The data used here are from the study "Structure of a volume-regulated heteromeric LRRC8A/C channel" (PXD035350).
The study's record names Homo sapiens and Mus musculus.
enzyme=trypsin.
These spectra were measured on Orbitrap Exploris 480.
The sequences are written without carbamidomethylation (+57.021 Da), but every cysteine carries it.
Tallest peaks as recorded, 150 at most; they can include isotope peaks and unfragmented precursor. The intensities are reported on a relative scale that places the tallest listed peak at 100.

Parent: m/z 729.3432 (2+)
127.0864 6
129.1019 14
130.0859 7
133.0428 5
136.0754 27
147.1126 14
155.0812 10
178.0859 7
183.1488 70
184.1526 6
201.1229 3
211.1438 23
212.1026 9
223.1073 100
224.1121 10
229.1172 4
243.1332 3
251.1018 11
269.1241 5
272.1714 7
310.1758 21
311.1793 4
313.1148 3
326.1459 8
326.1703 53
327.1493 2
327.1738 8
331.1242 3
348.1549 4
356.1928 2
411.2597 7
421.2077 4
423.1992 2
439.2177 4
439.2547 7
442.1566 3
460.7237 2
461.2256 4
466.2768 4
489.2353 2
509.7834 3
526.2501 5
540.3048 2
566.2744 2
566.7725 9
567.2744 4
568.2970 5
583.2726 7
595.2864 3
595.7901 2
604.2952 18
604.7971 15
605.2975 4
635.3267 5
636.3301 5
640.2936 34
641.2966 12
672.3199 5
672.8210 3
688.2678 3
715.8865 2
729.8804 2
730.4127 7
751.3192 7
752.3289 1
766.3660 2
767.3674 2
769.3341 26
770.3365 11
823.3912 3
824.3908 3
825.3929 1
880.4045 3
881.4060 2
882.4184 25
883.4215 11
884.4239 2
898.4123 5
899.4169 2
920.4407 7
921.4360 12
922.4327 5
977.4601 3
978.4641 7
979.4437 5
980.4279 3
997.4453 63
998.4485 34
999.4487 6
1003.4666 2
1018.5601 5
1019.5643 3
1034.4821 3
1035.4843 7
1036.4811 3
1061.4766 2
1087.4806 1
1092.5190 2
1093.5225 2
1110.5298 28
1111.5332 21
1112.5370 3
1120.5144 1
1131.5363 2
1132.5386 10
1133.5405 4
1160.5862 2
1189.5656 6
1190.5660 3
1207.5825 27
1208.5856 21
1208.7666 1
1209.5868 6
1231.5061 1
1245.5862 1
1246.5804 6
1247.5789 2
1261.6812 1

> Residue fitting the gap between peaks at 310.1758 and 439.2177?
Here the gap is 129.0419, a match for glutamate (E) with its residue mass of 129.0426.

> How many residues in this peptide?
Number of residues: 13.

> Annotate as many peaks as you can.
223.1073  a2+
183.1488  internal PL-CO
997.4453  y9+
326.1703  internal PLD
998.4485  y9+ isotope
640.2936  y6+
1110.5298  y10+
1207.5825  y11+
136.0754  Y immonium
769.3341  y7+
882.4184  y8+
211.1438  internal PL
1208.5856  y11+ isotope
310.1758  y2+
1111.5332  y10+ isotope
604.2952  y11++
604.7971  y11++ isotope
147.1126  y1+
129.1019  y1-H2O+
641.2966  y6+ isotope
883.4215  y8+ isotope
770.3365  y7+ isotope
251.1018  b2+
224.1121  a2+ isotope
327.1738  internal PLD isotope
130.0859  y1-NH3+
439.2547  internal PLDL
583.2726  y5+
751.3192  y7-H2O+
184.1526  internal PL-CO isotope
999.4487  y9+ 2nd isotope
1209.5868  y11+ 2nd isotope
1189.5656  y11-H2O+
568.2970  internal PLDLE
979.4437  y9-H2O+
526.2501  y4+
229.1172  internal LD
311.1793  y2+ isotope
421.2077  y3-H2O+
348.1549  b3+
439.2177  y3+
605.2975  y11++ 2nd isotope
1190.5660  y11-H2O+ isotope
980.4279  y9-NH3+
201.1229  internal LD-CO
1112.5370  y10+ 2nd isotope
595.2864  y11-H2O++
331.1242  internal EGGS
243.1332  internal LE
1092.5190  y10-H2O+
595.7901  y11-H2O++ isotope
489.2353  internal YPLD
1093.5225  y10-H2O+ isotope
884.4239  y8+ 2nd isotope
752.3289  y7-H2O+ isotope

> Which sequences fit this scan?
- SYPLDLEGGSEYK (99%)

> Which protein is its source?
tRNA (cytidine(32)/guanosine(34)-2'-O)-methyltransferase (FTSJ1, Q9UET6, Homo sapiens), residues 249 to 261.

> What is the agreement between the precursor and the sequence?
Error -0.2 ppm vs. calculated m/z 729.3434.

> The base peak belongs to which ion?
m/z 223.1073, ion a2+, the first 2 residues (SY), charge 1+, minus CO.

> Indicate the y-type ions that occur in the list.
y1, y2, y3, y4, y5, y6, y7, y8, y9, y10 and y11.